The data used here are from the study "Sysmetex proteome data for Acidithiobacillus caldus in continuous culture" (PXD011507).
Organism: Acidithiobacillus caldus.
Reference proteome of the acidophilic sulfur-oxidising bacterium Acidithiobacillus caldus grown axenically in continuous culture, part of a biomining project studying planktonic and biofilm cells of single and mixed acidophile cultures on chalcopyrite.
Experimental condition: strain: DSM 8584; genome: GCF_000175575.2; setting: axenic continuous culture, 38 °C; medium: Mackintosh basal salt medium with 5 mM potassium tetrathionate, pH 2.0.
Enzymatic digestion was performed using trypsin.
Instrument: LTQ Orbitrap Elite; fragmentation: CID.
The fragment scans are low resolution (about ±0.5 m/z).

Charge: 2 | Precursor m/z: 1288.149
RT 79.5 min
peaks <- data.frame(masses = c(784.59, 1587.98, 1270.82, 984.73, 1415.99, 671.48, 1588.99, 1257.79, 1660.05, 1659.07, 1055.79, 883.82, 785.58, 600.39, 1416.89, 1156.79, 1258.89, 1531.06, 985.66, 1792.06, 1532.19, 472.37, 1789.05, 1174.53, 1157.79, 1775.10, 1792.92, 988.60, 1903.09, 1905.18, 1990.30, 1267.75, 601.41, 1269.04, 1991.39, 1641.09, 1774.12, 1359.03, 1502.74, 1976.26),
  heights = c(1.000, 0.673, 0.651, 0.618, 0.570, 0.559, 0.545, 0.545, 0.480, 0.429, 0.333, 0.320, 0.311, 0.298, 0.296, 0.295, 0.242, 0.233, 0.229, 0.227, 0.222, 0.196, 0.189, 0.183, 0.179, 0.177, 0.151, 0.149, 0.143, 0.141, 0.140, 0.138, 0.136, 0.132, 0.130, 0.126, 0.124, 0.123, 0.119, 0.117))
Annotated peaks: 472.37 -> y4; 600.39 -> y5; 671.48 -> y6; 784.59 -> y7; 883.82 -> y8; 984.73 -> y9; 1055.79 -> y10; 1156.79 -> y11; 1257.79 -> y12; 1359.03 -> y13; 1415.99 -> y14; 1531.06 -> y15; 1587.98 -> y16; 1659.07 -> y17; 1903.09 -> y19; 1990.30 -> y20; 1174.53 -> y24 2+; 988.60 -> b10; 1792.06 -> b19; 1905.18 -> b20; 1641.09 -> y17-H2O; 1502.74 -> b16-H2O; 601.41 -> y5 iso1; 785.58 -> y7 iso1; 985.66 -> y9 iso1; 1157.79 -> y11 iso1; 1258.89 -> y12 iso1; 1416.89 -> y14 iso1; 1532.19 -> y15 iso1; 1588.99 -> y16 iso1; 1660.05 -> y17 iso1; 1792.92 -> b19 iso1; 1991.39 -> y20 iso1
Possible identities: {"EVASQASDEAGDGTTTATVLAQAIIR": 0.99}
Modified residues: none | Calculated monoisotopic mass: 2574.2773 Da | Bonds covered: 17 of 25 | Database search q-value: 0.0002